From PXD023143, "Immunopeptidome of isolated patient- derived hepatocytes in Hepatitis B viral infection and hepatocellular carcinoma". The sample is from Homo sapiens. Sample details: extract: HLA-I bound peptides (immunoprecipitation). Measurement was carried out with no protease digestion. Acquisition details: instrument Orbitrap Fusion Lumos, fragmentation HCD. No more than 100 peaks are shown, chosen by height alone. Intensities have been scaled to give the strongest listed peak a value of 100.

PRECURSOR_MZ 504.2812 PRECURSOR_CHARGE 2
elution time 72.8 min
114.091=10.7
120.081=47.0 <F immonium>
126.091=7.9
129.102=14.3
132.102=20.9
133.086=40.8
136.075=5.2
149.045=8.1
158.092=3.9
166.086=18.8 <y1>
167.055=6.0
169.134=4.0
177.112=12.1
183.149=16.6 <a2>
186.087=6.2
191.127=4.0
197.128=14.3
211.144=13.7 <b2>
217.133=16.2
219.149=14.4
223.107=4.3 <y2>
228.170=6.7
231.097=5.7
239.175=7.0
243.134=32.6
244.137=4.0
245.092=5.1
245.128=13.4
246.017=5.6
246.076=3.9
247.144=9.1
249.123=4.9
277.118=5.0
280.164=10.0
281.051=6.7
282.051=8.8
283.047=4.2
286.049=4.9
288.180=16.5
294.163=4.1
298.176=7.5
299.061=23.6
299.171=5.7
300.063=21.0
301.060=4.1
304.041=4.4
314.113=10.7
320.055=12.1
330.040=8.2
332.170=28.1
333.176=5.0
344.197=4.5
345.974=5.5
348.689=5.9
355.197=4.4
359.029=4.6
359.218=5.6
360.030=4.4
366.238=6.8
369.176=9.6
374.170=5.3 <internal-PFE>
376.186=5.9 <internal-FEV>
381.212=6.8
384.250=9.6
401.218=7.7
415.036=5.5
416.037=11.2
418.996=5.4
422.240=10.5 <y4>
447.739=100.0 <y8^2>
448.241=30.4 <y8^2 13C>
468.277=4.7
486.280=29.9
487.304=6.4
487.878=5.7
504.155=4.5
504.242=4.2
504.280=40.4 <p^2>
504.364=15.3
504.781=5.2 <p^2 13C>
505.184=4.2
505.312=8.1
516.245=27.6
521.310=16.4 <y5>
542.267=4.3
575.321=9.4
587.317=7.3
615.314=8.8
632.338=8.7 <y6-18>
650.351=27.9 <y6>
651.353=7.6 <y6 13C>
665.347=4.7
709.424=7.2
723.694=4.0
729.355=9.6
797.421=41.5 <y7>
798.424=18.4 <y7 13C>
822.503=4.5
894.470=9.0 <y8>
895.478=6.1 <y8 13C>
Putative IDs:
1) LPFEVKAGF (99%)
Modifications: none | Chemical formula: C50H74N10O12 | Error: -0.9 ppm | Matched intensity: 37% | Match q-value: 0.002 | Protein match: Intermembrane lipid transfer protein VPS13D (VPS13D, Q5THJ4) | Protein positions: 52-60 | Species: Homo sapiens | Order not shown by the fragments: K6-A7